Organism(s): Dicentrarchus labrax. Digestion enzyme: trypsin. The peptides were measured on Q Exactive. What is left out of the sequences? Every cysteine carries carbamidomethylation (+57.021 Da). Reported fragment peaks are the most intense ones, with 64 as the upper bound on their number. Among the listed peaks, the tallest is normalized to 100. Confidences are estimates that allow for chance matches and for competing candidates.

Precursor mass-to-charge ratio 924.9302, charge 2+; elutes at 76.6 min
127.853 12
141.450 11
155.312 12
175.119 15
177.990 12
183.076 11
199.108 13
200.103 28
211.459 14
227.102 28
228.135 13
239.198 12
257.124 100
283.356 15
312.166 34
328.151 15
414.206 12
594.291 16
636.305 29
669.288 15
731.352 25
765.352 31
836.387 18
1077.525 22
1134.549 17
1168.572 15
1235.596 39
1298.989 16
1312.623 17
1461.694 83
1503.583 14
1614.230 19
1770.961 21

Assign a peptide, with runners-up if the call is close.
AQGMPETGGALAEGFQER
ID confidence: 99%
Other contenders: none

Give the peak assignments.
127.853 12 ?
141.450 11 ?
155.312 12 ?
175.119 15 y1
177.990 12 ?
183.076 11 b2-17
199.108 13 internal-PE-28
200.103 28 b2
211.459 14 ?
227.102 28 internal-PE
228.135 13 ?
239.198 12 ?
257.124 100 b3
283.356 15 ?
312.166 34 ?
328.151 15 internal-PET
414.206 12 y3-18
594.291 16 ?
636.305 29 y5
669.288 15 ?
731.352 25 y14^2
765.352 31 y6
836.387 18 y7
1077.525 22 y10
1134.549 17 y11
1168.572 15 ?
1235.596 39 y12
1298.989 16 ?
1312.623 17 ?
1461.694 83 y14
1503.583 14 ?
1614.230 19 ?
1770.961 21 ?